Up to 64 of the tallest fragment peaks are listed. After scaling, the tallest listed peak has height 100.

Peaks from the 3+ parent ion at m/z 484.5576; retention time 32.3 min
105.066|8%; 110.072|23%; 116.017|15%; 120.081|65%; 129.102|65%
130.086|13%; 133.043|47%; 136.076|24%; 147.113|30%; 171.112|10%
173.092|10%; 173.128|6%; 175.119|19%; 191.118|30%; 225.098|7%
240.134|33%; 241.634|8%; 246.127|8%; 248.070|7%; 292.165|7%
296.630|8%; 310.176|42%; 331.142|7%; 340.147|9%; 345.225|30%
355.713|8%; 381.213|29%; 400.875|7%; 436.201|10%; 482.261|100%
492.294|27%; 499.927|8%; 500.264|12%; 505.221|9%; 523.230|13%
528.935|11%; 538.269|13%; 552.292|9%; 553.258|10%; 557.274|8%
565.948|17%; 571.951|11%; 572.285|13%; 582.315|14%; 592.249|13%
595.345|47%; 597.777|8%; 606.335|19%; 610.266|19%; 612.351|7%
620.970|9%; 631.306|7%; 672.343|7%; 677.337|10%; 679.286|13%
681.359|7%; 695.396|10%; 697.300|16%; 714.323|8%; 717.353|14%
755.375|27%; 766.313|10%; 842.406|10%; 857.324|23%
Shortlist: {"KFC(cam)SSSC(cam)ITAYK": "probable"}
Monoisotopic mass: 1450.6585 Da
Error: -5.2 ppm
Share of listed intensity explained: 58%
Source protein: Zinc finger MYM-type protein 4 (ZMYM4, Q5VZL5)
Position in protein: 511-522
Taxon: Homo sapiens
Residues the ladder does not order: K1-C3
Peak annotations:
  482.26 y4
  129.10 y1-H2O
  120.08 imm F
  133.04 imm C(cam)
  595.35 y5
  310.18 y2
  147.11 y1
  381.21 y3
  755.38 y6
  136.08 imm Y
  857.32 b7
  610.27 b5
  697.30 b6
  523.23 b4
  592.25 b5-H2O
  679.29 b6-H2O
  130.09 y1-NH3
  173.09 int(TA)
  842.41 y7
  436.20 b3
  340.15 b6-H2O++
  505.22 b4-H2O
  241.63 y4++
  296.63 b5-H2O++
  292.17 y2-H2O
  248.07 int(C(cam)S)

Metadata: Sample organism: Homo sapiens. Enzyme used for proteolysis: trypsin. Dissociation method: HCD.